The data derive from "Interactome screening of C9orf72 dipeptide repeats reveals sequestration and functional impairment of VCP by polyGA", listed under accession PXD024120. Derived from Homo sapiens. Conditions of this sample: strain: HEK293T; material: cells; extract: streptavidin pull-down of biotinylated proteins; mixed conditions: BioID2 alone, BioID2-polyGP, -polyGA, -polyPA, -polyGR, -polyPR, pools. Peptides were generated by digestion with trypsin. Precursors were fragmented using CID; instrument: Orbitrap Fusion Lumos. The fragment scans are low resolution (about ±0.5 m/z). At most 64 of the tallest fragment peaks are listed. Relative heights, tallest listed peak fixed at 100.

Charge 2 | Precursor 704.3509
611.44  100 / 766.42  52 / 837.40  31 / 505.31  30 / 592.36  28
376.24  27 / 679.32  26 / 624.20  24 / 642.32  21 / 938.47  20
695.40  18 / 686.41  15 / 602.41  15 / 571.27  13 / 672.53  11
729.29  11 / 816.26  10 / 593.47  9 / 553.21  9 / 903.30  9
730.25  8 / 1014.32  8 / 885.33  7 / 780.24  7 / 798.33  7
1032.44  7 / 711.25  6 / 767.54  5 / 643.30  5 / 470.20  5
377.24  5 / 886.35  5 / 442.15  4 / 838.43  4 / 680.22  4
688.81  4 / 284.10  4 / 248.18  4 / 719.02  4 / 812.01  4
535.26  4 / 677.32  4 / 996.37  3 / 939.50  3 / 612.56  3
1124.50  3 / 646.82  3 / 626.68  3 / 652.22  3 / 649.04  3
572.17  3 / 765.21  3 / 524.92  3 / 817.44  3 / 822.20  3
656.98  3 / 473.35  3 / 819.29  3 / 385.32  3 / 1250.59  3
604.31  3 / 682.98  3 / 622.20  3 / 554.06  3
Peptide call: DAPWTASSSEK[TMT6plex], probability 0.99
Modified residues: a TMT 6/10/11-plex tag on K11
Molecular formula: C58[13C]4H95N14[15N]O22
Monoisotopic mass: 1406.6881 Da
Explained intensity: 83%
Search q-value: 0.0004
Taxon: Homo sapiens
Precursor neutral mass: 1406.687 Da
Stretches of unproven order: none
Identified fragments:
376.24	y_1
505.31	y_2
592.36	y_3
679.32	y_4
766.42	y_5
837.40	y_6
938.47	y_7
1124.50	y_8
611.44	y_9^2
646.82	y_10^2
284.10	b_3
470.20	b_4
571.27	b_5
642.32	b_6
729.29	b_7
816.26	b_8
903.30	b_9
1032.44	b_10
602.41	y_9-H2O^2
553.21	b_5-H2O
624.20	b_6-H2O
711.25	b_7-H2O
798.33	b_8-H2O
885.33	b_9-H2O
1014.32	b_10-H2O
442.15	a_4
695.40	prec-H2O^2
377.24	y_1 13C
554.06	b_5-H2O 13C
572.17	b_5 13C
593.47	y_3 13C
643.30	b_6 13C
680.22	y_4 13C
767.54	y_5 13C
817.44	b_8 13C
838.43	y_6 13C
886.35	b_9-H2O 13C
939.50	y_7 13C